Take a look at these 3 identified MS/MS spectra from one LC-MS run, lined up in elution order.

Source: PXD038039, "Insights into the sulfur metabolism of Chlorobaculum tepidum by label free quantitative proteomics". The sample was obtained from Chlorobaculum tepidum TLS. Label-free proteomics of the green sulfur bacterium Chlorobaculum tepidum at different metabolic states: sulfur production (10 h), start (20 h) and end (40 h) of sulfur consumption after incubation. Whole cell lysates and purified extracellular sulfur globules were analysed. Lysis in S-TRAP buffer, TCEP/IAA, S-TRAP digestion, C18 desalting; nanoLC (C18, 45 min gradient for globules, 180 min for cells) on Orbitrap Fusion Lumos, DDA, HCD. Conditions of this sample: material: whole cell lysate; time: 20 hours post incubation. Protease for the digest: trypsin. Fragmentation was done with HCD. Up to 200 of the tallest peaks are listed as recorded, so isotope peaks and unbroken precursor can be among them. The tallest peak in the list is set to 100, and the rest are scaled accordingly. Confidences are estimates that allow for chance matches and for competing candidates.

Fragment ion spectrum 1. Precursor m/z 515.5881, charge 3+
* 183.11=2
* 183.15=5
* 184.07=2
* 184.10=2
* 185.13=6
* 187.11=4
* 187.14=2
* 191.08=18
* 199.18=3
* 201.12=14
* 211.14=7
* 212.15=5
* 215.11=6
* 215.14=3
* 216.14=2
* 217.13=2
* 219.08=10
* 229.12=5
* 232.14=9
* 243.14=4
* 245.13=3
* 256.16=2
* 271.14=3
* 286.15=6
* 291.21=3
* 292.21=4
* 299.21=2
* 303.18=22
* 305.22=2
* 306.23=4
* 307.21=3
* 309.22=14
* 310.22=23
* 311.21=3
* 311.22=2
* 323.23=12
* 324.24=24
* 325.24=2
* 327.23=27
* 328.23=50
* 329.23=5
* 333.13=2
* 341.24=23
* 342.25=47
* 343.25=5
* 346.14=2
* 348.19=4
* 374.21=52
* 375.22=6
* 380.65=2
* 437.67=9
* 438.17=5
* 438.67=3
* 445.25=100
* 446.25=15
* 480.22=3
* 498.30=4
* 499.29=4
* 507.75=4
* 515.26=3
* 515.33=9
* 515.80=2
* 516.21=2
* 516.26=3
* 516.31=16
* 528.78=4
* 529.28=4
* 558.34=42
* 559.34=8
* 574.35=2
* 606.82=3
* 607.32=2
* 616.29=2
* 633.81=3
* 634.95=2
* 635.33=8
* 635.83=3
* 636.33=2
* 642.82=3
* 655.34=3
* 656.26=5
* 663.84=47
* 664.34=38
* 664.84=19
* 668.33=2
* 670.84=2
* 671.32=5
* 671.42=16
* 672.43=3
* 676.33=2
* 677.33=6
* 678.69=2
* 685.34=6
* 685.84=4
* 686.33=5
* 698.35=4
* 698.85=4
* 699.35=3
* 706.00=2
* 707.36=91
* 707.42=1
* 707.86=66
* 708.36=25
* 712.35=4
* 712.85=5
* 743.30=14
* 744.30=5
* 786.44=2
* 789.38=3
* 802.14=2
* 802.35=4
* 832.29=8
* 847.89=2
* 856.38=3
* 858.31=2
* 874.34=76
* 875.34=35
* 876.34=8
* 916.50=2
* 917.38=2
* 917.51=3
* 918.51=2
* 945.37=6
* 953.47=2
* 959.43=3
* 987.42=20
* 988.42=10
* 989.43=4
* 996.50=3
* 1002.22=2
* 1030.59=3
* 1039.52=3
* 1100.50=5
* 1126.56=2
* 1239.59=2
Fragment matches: 232.14 [y2], 303.18 [y3], 374.21 [y4], 445.25 [y5], 558.34 [y6], 671.42 [y7], 528.78 [y10^2+], 606.82 [y12^2+], 635.33 [y13^2+], 663.84 [y14^2+], 707.36 [y15^2+], 219.08 [b2], 333.13 [b4], 874.34 [b9], 987.42 [b10], 1100.50 [b11], 215.11 [y2-17], 286.15 [y3-17], 1039.52 [y10-17], 698.35 [y15-18^2+], 191.08 [a2], 959.43 [a10], 185.13 [internal-LA], 256.16 [internal-LAA], 271.14 [internal-GGGV], 348.19 [internal-VFT], 375.22 [y4 iso1], 446.25 [y5 iso1], 529.28 [y10^2+ iso1], 559.34 [y6 iso1], 635.83 [y13^2+ iso1], 636.33 [y13^2+ iso2], 664.34 [y14^2+ iso1], 664.84 [y14^2+ iso2], 672.43 [y7 iso1], 698.85 [y15-18^2+ iso1], 699.35 [y15-18^2+ iso2], 707.86 [y15^2+ iso1], 708.36 [y15^2+ iso2], 875.34 [b9 iso1], 876.34 [b9 iso2], 988.42 [b10 iso1], 989.43 [b10 iso2]
First choice: MSGGGVFTDILAAAGR and a sodium ion in place of a proton (+21.982 Da), position not fixed by the fragments [strong]

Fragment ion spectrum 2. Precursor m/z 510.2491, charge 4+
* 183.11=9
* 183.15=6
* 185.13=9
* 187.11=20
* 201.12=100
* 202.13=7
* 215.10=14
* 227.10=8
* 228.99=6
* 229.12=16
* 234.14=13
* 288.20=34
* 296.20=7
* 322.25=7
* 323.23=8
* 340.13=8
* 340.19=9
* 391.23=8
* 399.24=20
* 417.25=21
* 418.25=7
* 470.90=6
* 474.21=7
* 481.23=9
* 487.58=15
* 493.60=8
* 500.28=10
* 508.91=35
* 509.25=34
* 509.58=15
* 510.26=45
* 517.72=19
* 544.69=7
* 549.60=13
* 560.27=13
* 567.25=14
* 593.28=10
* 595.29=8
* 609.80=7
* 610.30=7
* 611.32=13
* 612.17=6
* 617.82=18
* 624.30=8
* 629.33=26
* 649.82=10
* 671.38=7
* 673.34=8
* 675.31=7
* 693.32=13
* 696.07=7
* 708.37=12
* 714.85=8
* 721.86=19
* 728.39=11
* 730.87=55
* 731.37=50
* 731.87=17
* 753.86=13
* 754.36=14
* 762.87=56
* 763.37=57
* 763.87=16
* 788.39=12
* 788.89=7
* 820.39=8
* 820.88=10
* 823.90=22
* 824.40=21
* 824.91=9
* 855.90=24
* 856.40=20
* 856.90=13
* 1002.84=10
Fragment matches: 288.20 [y2], 417.25 [y3], 693.32 [y5], 593.28 [y9^2+], 649.82 [y10^2+], 762.87 [y12^2+], 820.39 [y13^2+], 855.90 [y14^2+], 215.10 [b2], 399.24 [y3-18], 500.28 [y4-64], 629.33 [y5-64], 675.31 [y5-18], 728.39 [y6-64], 617.82 [y10-64^2+], 730.87 [y12-64^2+], 753.86 [y12-18^2+], 754.36 [y12-17^2+], 788.39 [y13-64^2+], 823.90 [y14-64^2+], 187.11 [a2], 340.19 [internal-PEL], 418.25 [y3 iso1], 731.37 [y12-64^2+ iso1], 731.87 [y12-64^2+ iso2], 763.37 [y12^2+ iso1], 763.87 [y12^2+ iso2], 788.89 [y13-64^2+ iso1], 820.88 [y13^2+ iso1], 824.40 [y14-64^2+ iso1], 824.91 [y14-64^2+ iso2], 856.40 [y14^2+ iso1], 856.90 [y14^2+ iso2]
First choice: VDIADPELLELVEM(ox)ELR + a calcium ion in place of two protons (+37.947 Da) (site open) [strong]

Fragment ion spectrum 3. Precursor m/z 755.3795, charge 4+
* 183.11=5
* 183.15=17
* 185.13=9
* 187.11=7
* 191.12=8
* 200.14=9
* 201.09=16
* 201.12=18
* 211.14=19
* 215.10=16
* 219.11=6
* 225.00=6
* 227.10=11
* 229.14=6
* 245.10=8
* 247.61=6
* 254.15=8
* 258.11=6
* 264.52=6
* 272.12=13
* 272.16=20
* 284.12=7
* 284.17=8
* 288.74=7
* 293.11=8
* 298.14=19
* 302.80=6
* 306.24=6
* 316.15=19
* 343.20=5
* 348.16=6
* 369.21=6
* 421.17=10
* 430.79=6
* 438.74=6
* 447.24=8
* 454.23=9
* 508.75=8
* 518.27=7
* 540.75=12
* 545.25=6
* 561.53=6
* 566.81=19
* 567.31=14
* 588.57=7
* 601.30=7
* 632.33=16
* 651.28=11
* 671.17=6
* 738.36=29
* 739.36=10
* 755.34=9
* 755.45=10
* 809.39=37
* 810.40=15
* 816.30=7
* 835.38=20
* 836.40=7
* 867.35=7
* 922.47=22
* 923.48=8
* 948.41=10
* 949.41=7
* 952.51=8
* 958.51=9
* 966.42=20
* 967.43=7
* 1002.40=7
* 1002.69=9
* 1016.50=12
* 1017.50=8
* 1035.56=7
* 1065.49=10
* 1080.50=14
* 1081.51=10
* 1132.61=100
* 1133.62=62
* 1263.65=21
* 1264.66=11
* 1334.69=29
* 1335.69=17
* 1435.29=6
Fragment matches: 284.17 [y2], 447.24 [y3], 518.27 [y4], 738.36 [y6], 809.39 [y7], 922.47 [y8], 1035.56 [y9], 1132.61 [y10], 566.81 [y10^2+], 1263.65 [y11], 632.33 [y11^2+], 1334.69 [y12], 215.10 [b2], 316.15 [b3], 835.38 [b7], 966.42 [b8], 1065.49 [b9], 298.14 [b3-18], 948.41 [b8-18], 187.11 [a2], 183.11 [internal-TV-18], 183.15 [internal-PL-28], 185.13 [internal-IA], 191.12 [internal-FA-28], 201.09 [internal-AE], 201.12 [internal-TV], 211.14 [internal-PL], 219.11 [internal-FA], 254.15 [internal-ATV-18], 258.11 [internal-EQ], 272.12 [internal-AEA], 272.16 [internal-ATV], 293.11 [internal-YE], 343.20 [internal-ATVA], 348.16 [internal-FAE], 421.17 [internal-YEQ], 567.31 [y10^2+ iso1], 739.36 [y6 iso1], 810.40 [y7 iso1], 923.48 [y8 iso1], 949.41 [b8-18 iso1], 967.43 [b8 iso1], 1133.62 [y10 iso1], 1264.66 [y11 iso1], 1335.69 [y12 iso1]
First choice: VDTVYEQMVFAEATVAMPLIAGYAYHK selected as M+1 [very strong]
Share of listed intensity explained: 72% | Backbone bonds with an ion: 15 of 26 | Order taken from the database: V1-D2, V4-Q7, F10-V15, G22-Y23, H26-K27